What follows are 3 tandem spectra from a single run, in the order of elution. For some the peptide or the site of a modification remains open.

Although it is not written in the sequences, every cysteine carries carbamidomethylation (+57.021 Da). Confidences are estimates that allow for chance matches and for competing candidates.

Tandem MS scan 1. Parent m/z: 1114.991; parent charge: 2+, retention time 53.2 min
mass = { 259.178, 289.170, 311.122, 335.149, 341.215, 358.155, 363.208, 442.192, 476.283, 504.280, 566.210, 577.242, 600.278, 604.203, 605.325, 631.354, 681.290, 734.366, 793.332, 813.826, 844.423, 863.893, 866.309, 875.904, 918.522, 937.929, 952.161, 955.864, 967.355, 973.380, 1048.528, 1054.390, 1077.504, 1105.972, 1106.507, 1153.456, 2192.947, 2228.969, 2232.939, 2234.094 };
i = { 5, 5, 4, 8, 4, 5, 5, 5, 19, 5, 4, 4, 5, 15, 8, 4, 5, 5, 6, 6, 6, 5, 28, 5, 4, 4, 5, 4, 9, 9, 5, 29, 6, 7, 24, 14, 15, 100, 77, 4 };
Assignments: 335.149 y2 | 604.203 y5 | 866.309 y7 | 967.355 y8 | 1054.390 y9 | 1153.456 y10 | 577.242 y10²⁺ | 973.380 y17²⁺ | 341.215 b4 | 504.280 b5 | 605.325 b6 | 734.366 b7 | 476.283 a5 | 1105.972 p-H2O²⁺ | 2228.969 p
Proposed sequence: GILGYTEDQVVSTDFN(-nh3)GDCR
Estimated probability: 0.70

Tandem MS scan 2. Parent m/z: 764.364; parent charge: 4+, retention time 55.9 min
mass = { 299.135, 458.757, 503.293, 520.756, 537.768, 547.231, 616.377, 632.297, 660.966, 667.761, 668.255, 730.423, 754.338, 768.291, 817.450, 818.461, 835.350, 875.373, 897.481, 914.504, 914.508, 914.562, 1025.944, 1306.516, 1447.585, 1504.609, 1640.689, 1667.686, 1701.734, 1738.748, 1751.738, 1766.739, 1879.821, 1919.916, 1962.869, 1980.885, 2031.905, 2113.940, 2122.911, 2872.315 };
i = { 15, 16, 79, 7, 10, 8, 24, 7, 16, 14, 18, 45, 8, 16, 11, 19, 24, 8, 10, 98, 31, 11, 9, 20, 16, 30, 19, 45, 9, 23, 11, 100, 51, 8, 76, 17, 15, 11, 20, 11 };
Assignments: 503.293 y5 | 616.377 y6 | 730.423 y7 | 817.450 y8 | 914.504 y9 | 537.768 y10²⁺ | 768.291 b6 | 667.761 b10²⁺ | 1447.585 b11 | 1504.609 b12 | 1667.686 b13 | 1766.739 b14 | 1879.821 b15 | 1980.885 b16 | 660.966 b16³⁺ | 897.481 y9-NH3 | 2872.315 y25-NH3 | 875.373 b14-NH3²⁺ | 1962.869 b16-H2O | 2122.911 b17-H2O | 1738.748 a14 | 299.135 PSN internal
Proposed sequence: (fo)-HNHGFM(ox)WNEHLGYVLTCPSNLGTGLR
Estimated probability: 0.65
Other candidates: (fo)-HNH(ox)GFMWNEHLGYVLTCPSNLGTGLR 0.10; (fo)-H(ox)NHGFMWNEHLGYVLTCPSNLGTGLR 0.10

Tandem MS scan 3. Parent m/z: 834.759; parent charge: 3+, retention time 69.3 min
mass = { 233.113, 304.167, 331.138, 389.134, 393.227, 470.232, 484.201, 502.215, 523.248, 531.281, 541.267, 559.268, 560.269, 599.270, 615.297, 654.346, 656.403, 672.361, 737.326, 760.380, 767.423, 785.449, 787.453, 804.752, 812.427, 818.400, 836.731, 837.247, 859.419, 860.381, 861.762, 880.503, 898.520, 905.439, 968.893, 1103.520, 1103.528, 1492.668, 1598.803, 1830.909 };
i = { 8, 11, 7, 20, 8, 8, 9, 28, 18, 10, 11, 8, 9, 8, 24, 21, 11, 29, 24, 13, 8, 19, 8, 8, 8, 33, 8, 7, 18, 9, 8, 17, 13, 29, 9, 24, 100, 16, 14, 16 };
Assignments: 905.439 y8 | 859.419 y16²⁺ | 1830.909 y17 | 559.268 b6 | 672.361 b7 | 785.449 b8 | 898.520 b9 | 737.326 y14-H2O²⁺ | 541.267 b6-H2O | 654.346 b7-H2O | 767.423 b8-H2O | 880.503 b9-H2O
Proposed sequence: E(me)GSASLLILLTDGDPTTGETNLE(me)K
Estimated probability: 0.15
Other candidates: E(me)GSASLLILLTDGDPTTGE(me)TNLEK 0.15

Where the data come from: The digestion used trypsin. The mass spectrometer used for acquisition was timsTOF Pro.